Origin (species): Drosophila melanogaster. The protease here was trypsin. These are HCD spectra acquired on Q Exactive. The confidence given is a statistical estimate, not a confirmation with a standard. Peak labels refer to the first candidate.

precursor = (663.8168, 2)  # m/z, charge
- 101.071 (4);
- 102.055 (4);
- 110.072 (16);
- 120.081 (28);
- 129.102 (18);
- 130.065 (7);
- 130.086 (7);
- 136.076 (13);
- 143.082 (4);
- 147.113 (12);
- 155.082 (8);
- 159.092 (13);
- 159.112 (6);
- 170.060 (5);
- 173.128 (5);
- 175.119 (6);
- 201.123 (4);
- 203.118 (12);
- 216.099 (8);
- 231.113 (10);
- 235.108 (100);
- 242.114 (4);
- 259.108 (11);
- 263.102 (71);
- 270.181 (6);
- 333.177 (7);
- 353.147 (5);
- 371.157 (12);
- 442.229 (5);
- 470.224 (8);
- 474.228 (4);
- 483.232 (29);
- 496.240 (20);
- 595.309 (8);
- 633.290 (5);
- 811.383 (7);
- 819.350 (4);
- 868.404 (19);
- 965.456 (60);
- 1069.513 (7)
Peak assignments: 147.11 y1; 333.18 y3; 496.24 y4; 595.31 y5; 811.38 y7; 868.40 y8; 965.46 y9; 483.23 y9++; 263.10 b2; 129.10 y1-H2O; 130.09 y1-NH3; 474.23 y9-H2O++; 235.11 a2; 155.08 int PG; 242.11 int PGS; 371.16 int PGSE; 470.22 int PGSEV; 633.29 int PGSEVY; 102.06 E immonium; 120.08 F immonium; 136.08 Y immonium
Best match: N[+0.9840]FVPGSEVYGEK [0.98]
Mods: deamidation on N1 | Elemental formula: C60H87N13O21 | Theoretical neutral mass: 1325.6139 Da | Matched intensity: 76% | Backbone bonds with an ion: 8 of 11 | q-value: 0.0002 | Protein match: rRNA 2'-O-methyltransferase fibrillarin (Fib, Q9W1V3) | Protein positions: 135-146 | Protein's organism: Drosophila melanogaster